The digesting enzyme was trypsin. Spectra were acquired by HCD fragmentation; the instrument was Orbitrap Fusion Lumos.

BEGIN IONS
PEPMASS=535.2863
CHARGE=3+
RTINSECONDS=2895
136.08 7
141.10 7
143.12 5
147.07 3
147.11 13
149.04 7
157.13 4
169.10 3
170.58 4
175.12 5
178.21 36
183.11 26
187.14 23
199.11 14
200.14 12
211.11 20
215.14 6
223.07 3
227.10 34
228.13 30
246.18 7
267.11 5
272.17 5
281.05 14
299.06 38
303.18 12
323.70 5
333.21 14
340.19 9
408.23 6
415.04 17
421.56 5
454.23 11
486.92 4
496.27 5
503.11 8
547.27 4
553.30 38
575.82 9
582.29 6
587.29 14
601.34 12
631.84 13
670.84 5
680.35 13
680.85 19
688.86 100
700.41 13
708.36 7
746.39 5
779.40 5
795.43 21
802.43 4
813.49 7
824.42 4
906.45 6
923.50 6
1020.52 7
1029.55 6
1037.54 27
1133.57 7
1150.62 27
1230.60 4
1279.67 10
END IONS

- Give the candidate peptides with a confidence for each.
  * INPELNQK[GG]GYSVK, 0.99

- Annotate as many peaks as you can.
  147.11 y1, 246.18 y2, 333.21 y3, 496.27 y4, 553.30 y5, 795.43 y6, 923.50 y7, 1037.54 y8, 1150.62 y9, 575.82 y9++, 1279.67 y10, 688.86 y11++, 228.13 b2, 454.23 b4, 906.45 y7-NH3, 1020.52 y8-NH3, 680.35 y11-NH3++, 211.11 b2-NH3, 670.84 b11-H2O++, 200.14 a2, 802.43 precursor++, 199.11 PE-CO internal, 227.10 PE internal, 340.19 PEL internal, 582.29 PELNQ internal, 824.42 PELNQK[GG] internal, 136.08 immonium Y, 680.85 y11-NH3++ isotope

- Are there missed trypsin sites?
  There are none.

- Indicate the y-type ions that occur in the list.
  y1, y2, y3, y4, y5, y6, y7, y8, y9, y10 and y11.